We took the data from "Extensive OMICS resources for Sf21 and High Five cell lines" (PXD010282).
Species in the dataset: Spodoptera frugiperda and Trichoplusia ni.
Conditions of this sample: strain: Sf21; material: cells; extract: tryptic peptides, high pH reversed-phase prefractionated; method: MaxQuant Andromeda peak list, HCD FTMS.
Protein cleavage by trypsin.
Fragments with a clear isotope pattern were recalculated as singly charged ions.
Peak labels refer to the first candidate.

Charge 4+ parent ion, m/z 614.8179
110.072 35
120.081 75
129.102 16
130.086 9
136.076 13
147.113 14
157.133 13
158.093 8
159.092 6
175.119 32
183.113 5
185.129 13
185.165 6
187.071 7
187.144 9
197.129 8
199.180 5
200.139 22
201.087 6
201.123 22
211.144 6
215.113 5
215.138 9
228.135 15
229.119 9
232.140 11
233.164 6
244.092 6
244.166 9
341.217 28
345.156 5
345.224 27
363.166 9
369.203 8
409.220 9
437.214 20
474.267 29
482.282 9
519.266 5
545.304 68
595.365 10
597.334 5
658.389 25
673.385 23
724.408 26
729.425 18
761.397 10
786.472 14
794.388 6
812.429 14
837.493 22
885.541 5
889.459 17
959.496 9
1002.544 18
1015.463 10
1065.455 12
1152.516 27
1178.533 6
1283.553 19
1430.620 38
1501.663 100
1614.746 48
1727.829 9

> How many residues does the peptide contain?
A total of 23 residues.

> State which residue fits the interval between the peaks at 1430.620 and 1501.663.
A gap of 71.043 fits alanine (A), residue mass 71.037.

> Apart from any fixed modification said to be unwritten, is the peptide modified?
No.

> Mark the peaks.
175.119 [y(1) +R] | 232.140 [y(2) +G] | 345.224 [y(3) +I] | 474.267 [y(4) +E] | 545.304 [y(5) +A] | 658.389 [y(6) +L] | 729.425 [y(7) +A] | 229.119 [b(2) +DI] | 437.214 [b(4) +AH] | 1015.463 [b(10)] | 1152.516 [b(11) +H] | 1283.553 [b(12) +M] | 1430.620 [b(13) +F] | 1501.663 [b(14) +A] | 1614.746 [b(15) +L] | 1727.829 [b(16) +L] | 158.093 [y(1)-NH3] | 215.113 [y(2)-NH3] | 201.123 [a(2)] | 409.220 [a(4)] | 157.133 [internal-IA-CO] | 185.129 [internal-IA] | 187.071 [internal-DA] | 201.087 [internal-AE] | 110.072 [imm. H] | 120.081 [imm. F]

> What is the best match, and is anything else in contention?
1) DIAHPASDAHHMFALLALAEIGR - 0.99

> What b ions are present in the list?
b2, b4, b10, b11, b12, b13, b14, b15 and b16.

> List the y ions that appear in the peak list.
y1, y2, y3, y4, y5, y6 and y7.

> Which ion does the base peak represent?
m/z 1501.663 represents b(14), namely the first 14 residues (DIAHPASDAHHMFA), charge 1+.

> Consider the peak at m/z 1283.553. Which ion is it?
m/z: 1283.553 | Ion: b(12) | Description: the first 12 residues (DIAHPASDAHHM), charge 1+